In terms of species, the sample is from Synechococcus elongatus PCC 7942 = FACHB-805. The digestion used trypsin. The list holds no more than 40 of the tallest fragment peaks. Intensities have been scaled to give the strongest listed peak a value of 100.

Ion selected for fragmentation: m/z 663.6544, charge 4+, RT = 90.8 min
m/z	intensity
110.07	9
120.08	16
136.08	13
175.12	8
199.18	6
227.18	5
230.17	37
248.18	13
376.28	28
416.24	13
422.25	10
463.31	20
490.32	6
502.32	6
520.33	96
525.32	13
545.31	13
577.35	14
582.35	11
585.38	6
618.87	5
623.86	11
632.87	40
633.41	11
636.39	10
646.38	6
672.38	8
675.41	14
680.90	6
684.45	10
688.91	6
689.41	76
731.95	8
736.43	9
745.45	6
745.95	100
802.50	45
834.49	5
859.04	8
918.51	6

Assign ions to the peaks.
y1+ +K(tmt) = 376.28; y2+ +S = 463.31; y3+ +G = 520.33; y4+ +I = 633.41; y6+ +SN = 834.49; b3+ +(tmt)-TVD = 545.31; b5++ +FK(tmt) = 525.32; b6++ +N = 582.35; b7++ +T = 632.87; b8++ +L = 689.41; b9++ +I = 745.95; b10++ +I = 802.50; b11++ +L = 859.04; y3-H2O+ = 502.32; y7-NH3+ = 918.51; b7-H2O++ = 623.86; b8-NH3++ = 680.90; LI-CO internal = 199.18; LI internal = 227.18; immonium F = 120.08; tag ion = 230.17

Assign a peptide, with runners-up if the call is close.
1) (tmt)-TVDFK(tmt)NTLIILTSNIGSK(tmt): 0.99

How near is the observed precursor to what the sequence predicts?
The calculated m/z comes out at 663.6542, for an error of +0.3 ppm.